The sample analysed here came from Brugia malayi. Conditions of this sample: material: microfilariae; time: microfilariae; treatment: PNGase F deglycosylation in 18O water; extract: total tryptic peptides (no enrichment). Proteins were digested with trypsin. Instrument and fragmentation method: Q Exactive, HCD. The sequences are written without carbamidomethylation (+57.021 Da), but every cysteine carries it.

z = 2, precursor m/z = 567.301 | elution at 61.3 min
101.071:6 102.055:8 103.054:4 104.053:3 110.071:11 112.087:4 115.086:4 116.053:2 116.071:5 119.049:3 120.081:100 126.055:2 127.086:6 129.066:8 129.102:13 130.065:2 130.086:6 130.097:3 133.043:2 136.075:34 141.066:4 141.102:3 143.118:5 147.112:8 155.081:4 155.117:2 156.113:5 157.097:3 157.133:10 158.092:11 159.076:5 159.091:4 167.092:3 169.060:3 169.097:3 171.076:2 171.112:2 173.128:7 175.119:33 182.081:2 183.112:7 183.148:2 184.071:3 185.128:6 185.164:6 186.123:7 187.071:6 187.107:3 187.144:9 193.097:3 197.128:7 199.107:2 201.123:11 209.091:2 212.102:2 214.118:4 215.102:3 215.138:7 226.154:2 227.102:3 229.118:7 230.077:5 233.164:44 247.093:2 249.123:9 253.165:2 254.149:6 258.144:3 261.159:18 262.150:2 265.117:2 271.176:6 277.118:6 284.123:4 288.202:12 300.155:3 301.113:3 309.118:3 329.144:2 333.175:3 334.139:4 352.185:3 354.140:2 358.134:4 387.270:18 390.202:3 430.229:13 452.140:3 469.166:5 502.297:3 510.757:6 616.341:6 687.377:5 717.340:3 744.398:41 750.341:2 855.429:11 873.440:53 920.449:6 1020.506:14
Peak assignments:
101.071 → int GA-CO
102.055 → imm. E
112.087 → imm. R-NH3
120.081 → imm. F
129.066 → int GA
158.092 → y1-NH3
159.076 → int EG-CO
169.060 → int EG-H2O
175.119 → y1
187.071 → int EG
187.107 → int DV-CO
215.102 → int DV
230.077 → int ND
233.164 → a2
249.123 → int FE-CO
261.159 → b2
271.176 → y2-NH3
277.118 → int FE
288.202 → y2
301.113 → int AND
329.144 → int NDV
334.139 → int FEG
358.134 → int GAND
387.270 → y3
390.202 → b3
502.297 → y4
510.757 → y9^2
616.341 → y5
687.377 → y6
744.398 → y7
855.429 → y8-H2O
873.440 → y8
1020.506 → y9
Putative peptide: IFEGANDVLR
Reliability: secure, 99%
Calculated monoisotopic mass: 1132.5877 Da
Share of listed intensity explained: 59%
Protein match: Very long-chain specific acyl-CoA dehydrogenase, mitochondrial (Bma-acdh-12, A0A4E9FBV0)
Protein positions: 433-442
Species: Brugia malayi
Order taken from the database: none